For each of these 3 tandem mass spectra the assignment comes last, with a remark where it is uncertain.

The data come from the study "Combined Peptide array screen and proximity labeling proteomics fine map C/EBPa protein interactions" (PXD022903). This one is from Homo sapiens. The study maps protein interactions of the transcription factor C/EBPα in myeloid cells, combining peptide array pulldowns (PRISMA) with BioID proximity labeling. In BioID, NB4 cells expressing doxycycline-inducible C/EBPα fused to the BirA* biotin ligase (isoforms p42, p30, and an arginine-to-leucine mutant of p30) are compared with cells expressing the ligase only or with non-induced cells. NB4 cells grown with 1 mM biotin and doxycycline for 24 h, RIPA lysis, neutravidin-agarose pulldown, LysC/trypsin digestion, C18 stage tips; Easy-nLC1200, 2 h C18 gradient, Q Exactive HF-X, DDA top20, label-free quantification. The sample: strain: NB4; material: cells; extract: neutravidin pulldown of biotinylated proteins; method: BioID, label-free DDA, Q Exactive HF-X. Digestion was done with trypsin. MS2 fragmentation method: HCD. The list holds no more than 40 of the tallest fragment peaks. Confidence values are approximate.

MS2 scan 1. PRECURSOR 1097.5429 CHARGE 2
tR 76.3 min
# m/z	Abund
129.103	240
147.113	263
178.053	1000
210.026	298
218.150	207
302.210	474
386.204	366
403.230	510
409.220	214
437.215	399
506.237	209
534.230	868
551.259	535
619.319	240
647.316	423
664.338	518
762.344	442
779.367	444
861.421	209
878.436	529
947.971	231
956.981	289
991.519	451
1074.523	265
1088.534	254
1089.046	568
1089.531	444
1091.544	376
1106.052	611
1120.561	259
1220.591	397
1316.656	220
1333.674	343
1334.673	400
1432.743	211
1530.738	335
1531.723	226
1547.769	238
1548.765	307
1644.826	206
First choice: LGEHNIDVLEGN(-nh3)EQFINAAK
Conf.: toss-up
Could also be: LGEHNIDVLEGNEQ(-nh3)FINAAK [long shot]
Positional isomers that this scan does not fully resolve.
Neutral mass: 2193.071 Da
Fragment ions for the leading candidate: b5-NH3 at 534.23, precursor-NH3++ at 1089.05, b5 at 551.26, b8 at 878.44, b6 at 664.34, y4 at 403.23, b9 at 991.52, b7 at 779.37, b7-NH3 at 762.34, b6-NH3 at 647.32, b4 at 437.22, y4-NH3 at 386.20, y14 at 1530.74, y10 at 1074.52, y1 at 147.11, b10 at 1120.56, precursor-H2O++ at 1088.53, y1-H2O at 129.10, y17++ at 947.97, b14 at 1531.72, y12 at 1316.66, a4 at 409.22, b8-NH3 at 861.42, y2 at 218.15

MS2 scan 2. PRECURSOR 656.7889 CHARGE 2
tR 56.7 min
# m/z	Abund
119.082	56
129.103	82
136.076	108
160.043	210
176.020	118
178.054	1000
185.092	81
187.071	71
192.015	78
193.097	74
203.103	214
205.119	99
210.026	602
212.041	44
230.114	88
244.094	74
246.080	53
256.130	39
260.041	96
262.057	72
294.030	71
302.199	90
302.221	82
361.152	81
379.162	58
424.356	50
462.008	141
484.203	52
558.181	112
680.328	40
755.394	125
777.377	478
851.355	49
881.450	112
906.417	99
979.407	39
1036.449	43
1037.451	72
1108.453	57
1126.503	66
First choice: ADGYEPPVQESV plus a sodium ion in place of a proton (+21.982 Da), site not determined
Conf.: very likely
Taxon: Homo sapiens; Neutral mass: 1311.563 Da
Fragment ions: y7 at 755.39, b5 at 558.18, immonium Y at 136.08, y2 at 205.12, y8 at 906.42, b3 at 244.09, b2 at 187.07, y10 at 1126.50, b10 at 1108.45, b8 at 851.36, b9 at 979.41

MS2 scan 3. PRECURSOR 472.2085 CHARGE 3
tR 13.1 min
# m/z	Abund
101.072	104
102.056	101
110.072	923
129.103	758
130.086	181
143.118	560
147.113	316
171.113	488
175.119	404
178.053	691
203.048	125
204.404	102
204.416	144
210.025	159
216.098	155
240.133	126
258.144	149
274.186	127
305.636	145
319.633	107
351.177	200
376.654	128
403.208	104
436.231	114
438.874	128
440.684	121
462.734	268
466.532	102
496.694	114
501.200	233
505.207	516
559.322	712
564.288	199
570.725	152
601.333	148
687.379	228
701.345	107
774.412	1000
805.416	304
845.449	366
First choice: M(ox)E(-h2o)ELHNQEMQK
Conf.: toss-up
Could also be: M(ox)EE(-h2o)LHNQEMQK [toss-up]
Positional isomers that this scan does not fully resolve.
Taxon: Homo sapiens; Neutral mass: 1413.604 Da
Fragment ions for the leading candidate: immonium H at 110.07, y1-H2O at 129.10, b8++ at 505.21, y1 at 147.11, b4 at 501.20, y1-NH3 at 130.09, b9++ at 570.73, y2-NH3 at 258.14, b6++ at 376.65, b7++ at 440.68, b8-NH3++ at 496.69, b5++ at 319.63, immonium Q at 101.07, precursor-NH3+++ at 466.53, immonium E at 102.06